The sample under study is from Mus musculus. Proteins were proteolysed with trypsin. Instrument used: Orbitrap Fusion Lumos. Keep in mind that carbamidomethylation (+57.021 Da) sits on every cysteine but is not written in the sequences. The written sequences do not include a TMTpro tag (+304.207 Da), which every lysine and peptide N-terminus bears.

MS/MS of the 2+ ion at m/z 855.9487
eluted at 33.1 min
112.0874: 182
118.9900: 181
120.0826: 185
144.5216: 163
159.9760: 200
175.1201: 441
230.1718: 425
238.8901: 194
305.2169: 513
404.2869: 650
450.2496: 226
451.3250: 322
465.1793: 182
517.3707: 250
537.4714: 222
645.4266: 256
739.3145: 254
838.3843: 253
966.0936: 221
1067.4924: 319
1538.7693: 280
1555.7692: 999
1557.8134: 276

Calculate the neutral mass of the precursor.
The neutral mass is 1709.883 Da, from (m/z − 1.00728) × 2.

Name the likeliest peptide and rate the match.
VIQPTECEFQR - 99%

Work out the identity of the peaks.
175.1201 = y1; 450.2496 = y3; 739.3145 = y5; 404.2869 = b1; 517.3707 = b2; 645.4266 = b3; 112.0874 = immonium R-17; 120.0826 = immonium F; 305.2169 = whole tag

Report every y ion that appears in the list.
y1, y3 and y5.